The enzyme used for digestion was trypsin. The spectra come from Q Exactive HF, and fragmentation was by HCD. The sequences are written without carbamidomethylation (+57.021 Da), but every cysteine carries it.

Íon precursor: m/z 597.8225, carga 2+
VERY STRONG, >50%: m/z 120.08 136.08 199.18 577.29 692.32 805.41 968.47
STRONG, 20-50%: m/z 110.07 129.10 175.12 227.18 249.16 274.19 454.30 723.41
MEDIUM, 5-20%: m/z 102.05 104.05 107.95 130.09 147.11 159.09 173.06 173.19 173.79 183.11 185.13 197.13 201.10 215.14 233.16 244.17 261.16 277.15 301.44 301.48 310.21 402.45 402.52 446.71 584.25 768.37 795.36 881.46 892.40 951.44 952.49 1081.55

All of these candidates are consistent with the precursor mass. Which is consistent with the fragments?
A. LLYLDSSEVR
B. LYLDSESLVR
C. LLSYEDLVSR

Answer: A

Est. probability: 99%
Fragment ions:
199.18  a2
968.47  y8
692.32  y6
136.08  immonium Y
577.29  y5
805.41  y7
227.18  b2
249.16  internal-LY-28
274.19  y2
175.12  y1
1081.55  y9
277.15  internal-LY
951.44  y8-17
102.05  immonium E